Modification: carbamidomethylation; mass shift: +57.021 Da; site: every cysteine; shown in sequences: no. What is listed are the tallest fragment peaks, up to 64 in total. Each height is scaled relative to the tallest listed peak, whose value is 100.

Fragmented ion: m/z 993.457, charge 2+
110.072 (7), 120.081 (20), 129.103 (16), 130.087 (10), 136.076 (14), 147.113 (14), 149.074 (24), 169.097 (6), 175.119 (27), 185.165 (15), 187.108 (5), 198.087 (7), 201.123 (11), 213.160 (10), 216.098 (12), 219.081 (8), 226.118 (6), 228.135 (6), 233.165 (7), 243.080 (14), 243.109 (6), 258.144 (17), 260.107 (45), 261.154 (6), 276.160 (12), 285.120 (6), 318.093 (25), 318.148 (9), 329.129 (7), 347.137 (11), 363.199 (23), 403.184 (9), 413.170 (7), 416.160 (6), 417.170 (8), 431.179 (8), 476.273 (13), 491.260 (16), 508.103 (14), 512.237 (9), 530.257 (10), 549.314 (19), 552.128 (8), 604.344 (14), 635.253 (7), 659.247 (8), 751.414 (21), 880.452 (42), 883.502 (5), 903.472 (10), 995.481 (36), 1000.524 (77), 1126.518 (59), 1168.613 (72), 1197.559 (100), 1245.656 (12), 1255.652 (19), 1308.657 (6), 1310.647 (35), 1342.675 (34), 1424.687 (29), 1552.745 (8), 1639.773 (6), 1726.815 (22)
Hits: {"MQSSQNLAMDEFLQSTR": "high, 99%"}
Calculated monoisotopic mass: 1984.8983 Da | Bonds covered: 14 of 16 | Observed mass: 1984.899 Da | Order not shown by the fragments: M1-Q2, S15-T16
Fragment ions:
mz,ion
1197.559,y10
1126.518,y9
260.107,b2
880.452,y7
995.481,y8
1310.647,y11
1424.687,y12
175.119,y1
363.199,y3
1726.815,y15
751.414,y6
120.081,immonium F
491.260,y4
243.080,b2-NH3
604.344,y5
216.098,internal QS
347.137,b3
659.247,b6-NH3
417.170,internal SSQN
1552.745,y13
198.087,internal QS-H2O
329.129,b3-H2O
243.109,internal QN
416.160,b4-H2O
1639.773,y14
228.135,internal NL

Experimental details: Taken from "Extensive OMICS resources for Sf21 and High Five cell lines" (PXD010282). The study's record names Spodoptera frugiperda and Trichoplusia ni. Recorded for this sample: strain: Sf21; material: cells; extract: tryptic peptides, high pH reversed-phase prefractionated; method: MaxQuant Andromeda peak list, HCD FTMS. The protease here was trypsin. Peaks come from MaxQuant's processed lists, in which most multiply charged fragments are given as 1+.